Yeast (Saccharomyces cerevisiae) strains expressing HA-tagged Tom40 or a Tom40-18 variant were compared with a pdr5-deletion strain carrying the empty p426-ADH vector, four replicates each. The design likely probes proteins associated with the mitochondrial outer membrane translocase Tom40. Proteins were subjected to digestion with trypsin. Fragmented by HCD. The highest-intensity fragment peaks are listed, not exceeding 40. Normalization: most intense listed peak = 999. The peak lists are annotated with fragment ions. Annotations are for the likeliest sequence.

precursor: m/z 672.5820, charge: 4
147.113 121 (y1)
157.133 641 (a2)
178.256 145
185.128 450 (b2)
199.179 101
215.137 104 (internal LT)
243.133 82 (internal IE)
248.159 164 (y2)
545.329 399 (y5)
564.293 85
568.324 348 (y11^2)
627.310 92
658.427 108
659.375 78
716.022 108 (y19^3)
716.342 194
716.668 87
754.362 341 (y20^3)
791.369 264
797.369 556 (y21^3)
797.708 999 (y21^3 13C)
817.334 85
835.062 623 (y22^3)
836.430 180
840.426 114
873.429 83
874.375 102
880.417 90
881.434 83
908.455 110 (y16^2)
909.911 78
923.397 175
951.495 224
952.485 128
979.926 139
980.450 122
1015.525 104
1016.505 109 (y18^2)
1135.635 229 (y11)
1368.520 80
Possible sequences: {"ALIEDNSEHDQYHPSGHVIPSLTK": 0.90}
Modified residues: none | Elemental formula: C117H179N33O40 | Backbone bonds with an ion: 10 of 23 | Observed mass: 2686.299 Da